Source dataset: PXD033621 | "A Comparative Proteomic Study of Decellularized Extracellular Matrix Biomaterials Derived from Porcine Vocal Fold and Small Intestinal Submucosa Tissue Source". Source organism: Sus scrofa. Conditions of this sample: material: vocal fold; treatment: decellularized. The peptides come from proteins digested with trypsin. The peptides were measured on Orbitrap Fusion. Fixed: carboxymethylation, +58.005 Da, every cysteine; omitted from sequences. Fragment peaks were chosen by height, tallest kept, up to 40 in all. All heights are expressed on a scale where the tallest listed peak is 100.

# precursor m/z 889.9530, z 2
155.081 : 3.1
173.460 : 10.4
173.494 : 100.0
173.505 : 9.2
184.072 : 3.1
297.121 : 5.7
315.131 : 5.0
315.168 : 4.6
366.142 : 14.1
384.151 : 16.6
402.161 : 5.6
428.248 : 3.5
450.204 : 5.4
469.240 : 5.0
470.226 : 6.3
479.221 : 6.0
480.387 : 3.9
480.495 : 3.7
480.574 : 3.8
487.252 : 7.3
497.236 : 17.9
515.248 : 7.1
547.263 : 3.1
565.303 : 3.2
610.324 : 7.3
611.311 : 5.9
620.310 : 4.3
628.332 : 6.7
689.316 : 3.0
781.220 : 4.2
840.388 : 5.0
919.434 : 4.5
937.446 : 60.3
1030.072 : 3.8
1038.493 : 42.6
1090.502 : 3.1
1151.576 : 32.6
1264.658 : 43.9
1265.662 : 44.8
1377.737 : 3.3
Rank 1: EANSIIITPGYGLCAAK (0.99)
PTMs: only the fixed ones; Calculated mass: 1777.8920 Da; Precursor error: -0.3 ppm; Neutral mass: 1777.891 Da
Peak annotations:
450.204,y4
620.310,y6
840.388,y8
937.446,y9
1038.493,y10
1151.576,y11
1264.658,y12
1377.737,y13
315.131,b3
402.161,b4
515.248,b5
628.332,b6
297.121,b3-H2O
384.151,b4-H2O
497.236,b5-H2O
610.324,b6-H2O
611.311,b6-NH3
487.252,a5
155.081,int PG
315.168,int NSI
428.248,int NSII
1265.662,y12 isotope